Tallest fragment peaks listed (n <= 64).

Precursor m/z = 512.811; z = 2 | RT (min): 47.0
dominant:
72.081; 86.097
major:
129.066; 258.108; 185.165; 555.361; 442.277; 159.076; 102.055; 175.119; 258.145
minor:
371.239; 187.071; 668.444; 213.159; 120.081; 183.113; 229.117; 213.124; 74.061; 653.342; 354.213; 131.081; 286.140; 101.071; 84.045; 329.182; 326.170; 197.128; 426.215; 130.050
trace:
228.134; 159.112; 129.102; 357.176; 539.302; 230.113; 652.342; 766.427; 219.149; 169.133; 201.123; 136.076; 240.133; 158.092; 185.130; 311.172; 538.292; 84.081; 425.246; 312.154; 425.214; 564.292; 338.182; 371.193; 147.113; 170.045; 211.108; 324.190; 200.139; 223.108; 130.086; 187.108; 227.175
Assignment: AGEVLLAPVR, 0.99
Mods: none
Elemental formula: C46H81N13O13
Calculated mass: 1023.6077 Da
Share of listed intensity explained: 76%
Cleavages seen: 7 of 9
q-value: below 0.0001
Protein: Glucokinase (glcK, A0A0B6AI52)
Location: 273-282
Residues the ladder does not order: A1-G2, P8-V9
Peak annotations: 72.08 -> V immonium, 84.05 -> E-H2O immonium, 86.10 -> L/I immonium, 101.07 -> a2, 102.06 -> E immonium, 129.07 -> b2, 158.09 -> y1-NH3, 159.08 -> GE-CO internal, 169.13 -> PV-CO internal, 175.12 -> y1, 185.13 -> LA internal, 185.17 -> VL-CO internal, 187.07 -> GE internal, 197.13 -> PV internal, 201.12 -> EV-CO internal, 211.11 -> EV-H2O internal, 213.16 -> VL internal, 227.18 -> LL internal, 229.12 -> EV internal, 230.11 -> a3, 258.11 -> b3, 286.14 -> GEV internal, 329.18 -> a4, 354.21 -> y3-NH3, 357.18 -> b4, 371.24 -> y3, 425.25 -> y4-NH3, 442.28 -> y4, 555.36 -> y5, 668.44 -> y6

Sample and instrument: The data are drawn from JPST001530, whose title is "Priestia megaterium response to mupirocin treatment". Taxonomy: Priestia megaterium NBRC 15308 = ATCC 14581. Sample details: strain: NBRC 15308 (ATCC 14581). The proteins were cleaved with trypsin. Instrument used: Q Exactive.